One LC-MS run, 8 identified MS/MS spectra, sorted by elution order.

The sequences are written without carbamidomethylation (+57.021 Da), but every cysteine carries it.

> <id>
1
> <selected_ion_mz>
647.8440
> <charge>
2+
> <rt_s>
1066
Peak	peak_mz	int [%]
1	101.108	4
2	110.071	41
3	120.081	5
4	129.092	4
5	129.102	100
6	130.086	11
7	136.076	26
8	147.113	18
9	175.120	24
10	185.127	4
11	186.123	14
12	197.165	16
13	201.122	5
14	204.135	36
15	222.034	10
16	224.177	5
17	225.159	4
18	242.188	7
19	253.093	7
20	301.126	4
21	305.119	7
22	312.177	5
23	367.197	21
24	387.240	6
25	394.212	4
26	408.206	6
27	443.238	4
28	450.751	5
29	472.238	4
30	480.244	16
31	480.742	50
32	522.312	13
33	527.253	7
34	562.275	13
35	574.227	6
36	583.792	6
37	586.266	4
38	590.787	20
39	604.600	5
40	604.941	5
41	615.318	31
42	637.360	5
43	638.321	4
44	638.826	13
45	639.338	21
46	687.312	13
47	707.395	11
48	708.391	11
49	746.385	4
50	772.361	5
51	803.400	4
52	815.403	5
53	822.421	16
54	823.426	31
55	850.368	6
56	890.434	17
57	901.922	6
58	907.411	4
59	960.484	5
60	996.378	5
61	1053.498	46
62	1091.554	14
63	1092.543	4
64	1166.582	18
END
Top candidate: KLYSGHELYGK
Estimated probability: 99%
Alternatives: none found
Chemical formula: C60H91N15O17 | Explained intensity: 49% | Protein: D-3-phosphoglycerate dehydrogenase (PSYICH_LOCUS5887, A0A9P0CTQ6) | Location: 133-143
Fragment matches: y_1 at 147.113; y_2 at 204.135; y_3 at 367.197; y_6 at 746.385; y_7 at 803.400; y_8 at 890.434; y_9 at 1053.498; y_9(2+) at 527.253; y_10 at 1166.582; y_10(2+) at 583.792; b_2 at 242.188; b_7 at 815.403; b_7(2+) at 408.206; b_9 at 1091.554; y_1-H2O at 129.102; y_1-NH3 at 130.086; y_2-H2O at 186.123; b_2-H2O at 224.177; b_2-NH3 at 225.159; b_3-H2O at 387.240; a_1 at 101.108; H immonium at 110.071; Y immonium at 136.076

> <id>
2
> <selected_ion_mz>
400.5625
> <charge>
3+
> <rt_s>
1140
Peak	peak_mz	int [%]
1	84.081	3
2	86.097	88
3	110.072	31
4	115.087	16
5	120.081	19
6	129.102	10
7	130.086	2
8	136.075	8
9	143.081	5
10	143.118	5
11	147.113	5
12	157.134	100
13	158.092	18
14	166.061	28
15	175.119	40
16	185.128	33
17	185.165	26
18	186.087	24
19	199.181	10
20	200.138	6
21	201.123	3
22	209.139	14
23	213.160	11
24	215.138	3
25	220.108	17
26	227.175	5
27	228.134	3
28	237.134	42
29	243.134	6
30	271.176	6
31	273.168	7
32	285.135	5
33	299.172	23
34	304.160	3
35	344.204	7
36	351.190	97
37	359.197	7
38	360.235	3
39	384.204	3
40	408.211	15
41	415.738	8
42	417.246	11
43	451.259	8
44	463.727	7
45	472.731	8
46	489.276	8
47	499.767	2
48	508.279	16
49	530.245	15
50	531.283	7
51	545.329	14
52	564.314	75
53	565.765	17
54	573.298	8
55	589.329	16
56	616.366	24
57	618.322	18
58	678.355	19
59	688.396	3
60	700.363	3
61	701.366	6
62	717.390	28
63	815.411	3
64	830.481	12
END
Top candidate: AINAIVEEGRK
Estimated probability: 99%
Alternatives: none found
Chemical formula: C51H90N16O17 | Explained intensity: 35% | Protein: Vinculin (PSYICH_LOCUS3225, A0A9P0G8R2) | Location: 410-420
Fragment matches: y_1 at 147.113; y_3 at 360.235; y_4 at 489.276; y_5 at 618.322; y_6 at 717.390; y_6(2+) at 359.197; y_7 at 830.481; y_7(2+) at 415.738; y_8(2+) at 451.259; y_9(2+) at 508.279; b_2 at 185.128; b_3 at 299.172; y_1-H2O at 129.102; y_1-NH3 at 130.086; y_6-NH3 at 700.363; y_9-NH3(2+) at 499.767; a_2 at 157.134; a_3 at 271.176; K-NH3 immonium at 84.081; L/I immonium at 86.097

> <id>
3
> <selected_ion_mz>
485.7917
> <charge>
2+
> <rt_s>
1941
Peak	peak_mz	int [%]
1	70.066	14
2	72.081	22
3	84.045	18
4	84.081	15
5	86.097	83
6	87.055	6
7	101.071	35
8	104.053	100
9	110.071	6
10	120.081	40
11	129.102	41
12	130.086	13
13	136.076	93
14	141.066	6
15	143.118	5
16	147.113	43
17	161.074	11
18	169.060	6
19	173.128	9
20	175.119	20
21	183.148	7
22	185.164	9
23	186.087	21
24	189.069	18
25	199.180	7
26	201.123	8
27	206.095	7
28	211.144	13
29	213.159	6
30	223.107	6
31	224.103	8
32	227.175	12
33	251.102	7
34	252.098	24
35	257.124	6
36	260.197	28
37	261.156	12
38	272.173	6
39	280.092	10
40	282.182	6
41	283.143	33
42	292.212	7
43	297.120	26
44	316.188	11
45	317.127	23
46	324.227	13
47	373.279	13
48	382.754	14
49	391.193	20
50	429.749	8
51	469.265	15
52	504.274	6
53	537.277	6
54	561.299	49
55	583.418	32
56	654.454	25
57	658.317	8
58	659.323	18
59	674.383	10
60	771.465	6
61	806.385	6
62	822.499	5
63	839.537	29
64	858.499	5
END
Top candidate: MGQAPIILK
Estimated probability: 99%
Alternatives: none found
Chemical formula: C44H79N11O11S | Explained intensity: 48% | Protein: Eukaryotic translation initiation factor 3 subunit B (PSYICH_LOCUS8785, A0A9P0CS34) | Location: 487-495
Fragment matches: y_1 at 147.113; y_2 at 260.197; y_3 at 373.279; y_5 at 583.418; y_5(2+) at 292.212; y_6 at 654.454; y_8 at 839.537; b_2 at 189.069; b_3 at 317.127; y_1-H2O at 129.102; y_1-NH3 at 130.086; y_8-NH3 at 822.499; a_2 at 161.074; int(GQA) at 257.124; int(API) at 282.182; int(PII) at 324.227; P immonium at 70.066; Q-NH3 immonium at 84.045; K-NH3 immonium at 84.081; L/I immonium at 86.097; Q immonium at 101.071; M immonium at 104.053

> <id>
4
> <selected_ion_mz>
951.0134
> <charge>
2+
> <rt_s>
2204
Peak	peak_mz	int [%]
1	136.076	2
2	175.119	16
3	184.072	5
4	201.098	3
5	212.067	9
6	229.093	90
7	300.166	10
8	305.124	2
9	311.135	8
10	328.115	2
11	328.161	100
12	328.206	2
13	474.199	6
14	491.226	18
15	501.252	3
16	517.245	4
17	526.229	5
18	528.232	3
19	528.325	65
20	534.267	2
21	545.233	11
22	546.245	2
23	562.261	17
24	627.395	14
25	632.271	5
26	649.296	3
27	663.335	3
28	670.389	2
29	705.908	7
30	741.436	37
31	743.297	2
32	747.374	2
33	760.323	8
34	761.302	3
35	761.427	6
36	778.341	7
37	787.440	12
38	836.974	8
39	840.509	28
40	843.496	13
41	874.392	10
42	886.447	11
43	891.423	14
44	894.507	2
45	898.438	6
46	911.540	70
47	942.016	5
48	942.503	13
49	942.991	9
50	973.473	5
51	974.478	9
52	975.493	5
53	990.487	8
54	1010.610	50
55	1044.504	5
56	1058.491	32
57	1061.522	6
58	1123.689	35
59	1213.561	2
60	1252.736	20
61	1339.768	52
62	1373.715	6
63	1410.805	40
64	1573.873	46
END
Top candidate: NNVYASELVAVNVPQKR
Estimated probability: 99%
Alternatives: none found
Chemical formula: C83H137N25O26 | Explained intensity: 87% | Protein: acetyl-CoA C-acetyltransferase (PSYICH_LOCUS9328, A0A9P0CYT3) | Location: 210-226
Fragment matches: y_1 at 175.119; y_4 at 528.325; y_5 at 627.395; y_6 at 741.436; y_7 at 840.509; y_8 at 911.540; y_9 at 1010.610; y_10 at 1123.689; y_11 at 1252.736; y_12 at 1339.768; y_12(2+) at 670.389; y_13 at 1410.805; y_13(2+) at 705.908; y_14 at 1573.873; y_14(2+) at 787.440; y_15(2+) at 836.974; b_2 at 229.093; b_3 at 328.161; b_4 at 491.226; b_5 at 562.261; b_6 at 649.296; b_7 at 778.341; b_8 at 891.423; b_9 at 990.487; b_10 at 1061.522; b_13 at 1373.715; y_8-NH3 at 894.507; b_2-NH3 at 212.067; b_3-NH3 at 311.135; b_4-NH3 at 474.199; b_5-NH3 at 545.233; b_6-NH3 at 632.271; b_7-H2O at 760.323; b_7-NH3 at 761.302; b_8-NH3 at 874.392; b_9-NH3 at 973.473; b_10-NH3 at 1044.504; a_2 at 201.098; a_3 at 300.166; a_5 at 534.267; precursor-H2O(2+) at 942.016; precursor-NH3(2+) at 942.503; Y immonium at 136.076

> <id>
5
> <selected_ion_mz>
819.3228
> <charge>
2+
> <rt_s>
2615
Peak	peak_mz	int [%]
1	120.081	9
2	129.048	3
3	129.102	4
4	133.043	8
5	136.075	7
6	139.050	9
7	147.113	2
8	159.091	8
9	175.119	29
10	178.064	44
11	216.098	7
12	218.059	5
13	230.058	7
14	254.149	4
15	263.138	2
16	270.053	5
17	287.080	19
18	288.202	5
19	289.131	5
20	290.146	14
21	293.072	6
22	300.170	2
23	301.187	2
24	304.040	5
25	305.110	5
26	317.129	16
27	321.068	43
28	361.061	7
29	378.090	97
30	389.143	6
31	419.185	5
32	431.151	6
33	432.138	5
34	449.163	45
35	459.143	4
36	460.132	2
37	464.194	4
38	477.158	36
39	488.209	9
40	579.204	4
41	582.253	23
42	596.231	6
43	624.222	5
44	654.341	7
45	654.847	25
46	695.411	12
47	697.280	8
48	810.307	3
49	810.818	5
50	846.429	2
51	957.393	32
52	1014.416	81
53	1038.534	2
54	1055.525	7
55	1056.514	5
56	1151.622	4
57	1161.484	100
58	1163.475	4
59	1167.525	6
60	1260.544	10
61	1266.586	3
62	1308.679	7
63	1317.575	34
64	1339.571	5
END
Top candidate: CCGVFGPYDYEDR
Estimated probability: 99%
Alternatives: none found
Chemical formula: C70H96N18O24S2 | Explained intensity: 69% | Protein: Tetraspanin (PSYICH_LOCUS5818, A0A9P0G9U0) | Location: 146-158
Fragment matches: y_1 at 175.119; y_2 at 290.146; y_3 at 419.185; y_4 at 582.253; y_5 at 697.280; y_7 at 957.393; y_8 at 1014.416; y_9 at 1161.484; y_10 at 1260.544; y_11 at 1317.575; b_2 at 321.068; b_3 at 378.090; b_4 at 477.158; b_5 at 624.222; b_4-H2O at 459.143; a_1 at 133.043; a_2 at 293.072; a_4 at 449.163; a_5 at 596.231; int(CG) at 218.059; int(CGV) at 317.129; int(CGVF) at 464.194; F immonium at 120.081; Y immonium at 136.075

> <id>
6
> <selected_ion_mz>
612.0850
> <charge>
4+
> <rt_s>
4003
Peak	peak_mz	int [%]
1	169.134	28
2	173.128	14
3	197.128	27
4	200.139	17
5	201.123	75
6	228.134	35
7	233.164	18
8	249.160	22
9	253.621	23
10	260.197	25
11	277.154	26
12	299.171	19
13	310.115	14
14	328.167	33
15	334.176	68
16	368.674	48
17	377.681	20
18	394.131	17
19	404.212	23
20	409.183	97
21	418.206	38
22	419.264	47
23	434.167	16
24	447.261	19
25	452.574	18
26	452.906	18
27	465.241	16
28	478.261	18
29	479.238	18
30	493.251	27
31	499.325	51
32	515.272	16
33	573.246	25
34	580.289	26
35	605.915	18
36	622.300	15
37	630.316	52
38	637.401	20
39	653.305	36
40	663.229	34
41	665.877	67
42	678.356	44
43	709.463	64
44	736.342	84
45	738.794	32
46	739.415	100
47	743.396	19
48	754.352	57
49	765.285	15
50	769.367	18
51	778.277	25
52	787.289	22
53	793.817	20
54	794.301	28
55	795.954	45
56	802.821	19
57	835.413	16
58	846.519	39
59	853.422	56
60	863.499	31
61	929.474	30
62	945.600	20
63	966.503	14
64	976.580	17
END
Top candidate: KPILQGPELNPVMVWIHGGGFR
Estimated probability: 90%
Alternatives: none found
Chemical formula: C114H177N31O27S | Explained intensity: 14% | Protein: Carboxylic ester hydrolase (PSYICH_LOCUS9903, A0A9P0CVE0) | Location: 94-115
Fragment matches: y_5 at 493.251; y_6 at 630.316; y_7 at 743.396; y_8 at 929.474; y_8(2+) at 465.241; y_12(2+) at 678.356; y_12(3+) at 452.574; b_6 at 637.401; b_8 at 863.499; b_9 at 976.580; y_12(3+) 13C at 452.906

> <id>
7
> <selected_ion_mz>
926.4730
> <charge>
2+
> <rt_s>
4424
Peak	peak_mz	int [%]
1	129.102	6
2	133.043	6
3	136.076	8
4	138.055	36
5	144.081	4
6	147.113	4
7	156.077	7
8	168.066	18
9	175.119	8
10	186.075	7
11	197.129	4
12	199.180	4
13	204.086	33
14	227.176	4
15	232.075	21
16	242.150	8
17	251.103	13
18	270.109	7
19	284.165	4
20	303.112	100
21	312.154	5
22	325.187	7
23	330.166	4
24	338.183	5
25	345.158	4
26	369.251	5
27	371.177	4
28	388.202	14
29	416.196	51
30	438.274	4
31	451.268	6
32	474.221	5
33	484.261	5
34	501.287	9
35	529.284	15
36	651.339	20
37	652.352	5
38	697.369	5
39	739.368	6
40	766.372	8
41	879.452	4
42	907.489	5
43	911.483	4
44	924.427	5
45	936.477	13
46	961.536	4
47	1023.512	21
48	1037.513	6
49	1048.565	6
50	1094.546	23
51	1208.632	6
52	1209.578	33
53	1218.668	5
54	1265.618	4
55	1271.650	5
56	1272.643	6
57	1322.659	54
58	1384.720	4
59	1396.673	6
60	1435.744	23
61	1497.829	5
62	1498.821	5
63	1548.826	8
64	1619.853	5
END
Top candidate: CAALILDASGLDAELYR with an M+1 precursor
Estimated probability: 90%
Alternatives: none found
Chemical formula: C80H131N21O27S | Explained intensity: 62%
Fragment matches: y_1 at 175.119; y_2 at 338.183; y_3 at 451.268; y_5 at 651.339; y_6 at 766.372; y_7 at 879.452; y_8 at 936.477; y_9 at 1023.512; y_10 at 1094.546; y_11 at 1209.578; y_12 at 1322.659; y_13 at 1435.744; y_14 at 1548.826; y_15 at 1619.853; b_2 at 232.075; b_3 at 303.112; b_4 at 416.196; b_5 at 529.284; a_1 at 133.043; a_4 at 388.202; a_5 at 501.287; int(LI-CO) at 199.180; int(LI) at 227.176; int(AALI) at 369.251; Y immonium at 136.076

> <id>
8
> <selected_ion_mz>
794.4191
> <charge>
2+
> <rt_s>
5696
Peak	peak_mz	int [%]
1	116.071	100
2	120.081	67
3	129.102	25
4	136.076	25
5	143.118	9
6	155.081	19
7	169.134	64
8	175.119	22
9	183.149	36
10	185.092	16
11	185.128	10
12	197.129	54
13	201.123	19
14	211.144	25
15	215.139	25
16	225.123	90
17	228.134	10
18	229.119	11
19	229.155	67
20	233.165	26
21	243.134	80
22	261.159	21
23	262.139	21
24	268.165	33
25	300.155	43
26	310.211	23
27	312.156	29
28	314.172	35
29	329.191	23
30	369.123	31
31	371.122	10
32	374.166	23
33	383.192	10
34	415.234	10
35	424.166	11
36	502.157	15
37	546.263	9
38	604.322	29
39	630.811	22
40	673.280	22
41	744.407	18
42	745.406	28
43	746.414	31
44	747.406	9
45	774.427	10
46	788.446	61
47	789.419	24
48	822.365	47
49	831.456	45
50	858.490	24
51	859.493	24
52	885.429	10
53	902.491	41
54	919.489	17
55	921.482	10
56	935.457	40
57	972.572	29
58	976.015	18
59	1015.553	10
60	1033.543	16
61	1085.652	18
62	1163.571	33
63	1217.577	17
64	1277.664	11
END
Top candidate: IFEDVM[Oxidation]AILDPVLP
Estimated probability: 90%
Alternatives: none found
Chemical formula: C74H118N14O22S | Explained intensity: 26% | Protein: Adenylate kinase (PSYICH_LOCUS9274, A0A9P0GFB1) | Location: 306-319
Fragment matches: y_1 at 116.071; y_2 at 229.155; b_2 at 261.159; b_7 at 822.365; b_8 at 935.457; b_10 at 1163.571; y_2-H2O at 211.144; y_3-H2O at 310.211; a_2 at 233.165; int(DPV) at 312.156; F immonium at 120.081

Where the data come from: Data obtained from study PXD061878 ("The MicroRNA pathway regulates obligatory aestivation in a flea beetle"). Sample: Psylliodes chrysocephalus. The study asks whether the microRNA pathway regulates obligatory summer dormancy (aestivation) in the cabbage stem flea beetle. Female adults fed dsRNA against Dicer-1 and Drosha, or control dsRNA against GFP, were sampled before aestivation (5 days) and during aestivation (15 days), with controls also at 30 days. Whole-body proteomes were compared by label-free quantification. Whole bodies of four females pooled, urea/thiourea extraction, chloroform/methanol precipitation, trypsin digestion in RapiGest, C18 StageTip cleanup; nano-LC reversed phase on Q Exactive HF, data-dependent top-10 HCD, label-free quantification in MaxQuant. The sample: material: whole body, adult females (pool of 4). Proteolysis: trypsin. Fragmentation was done with HCD.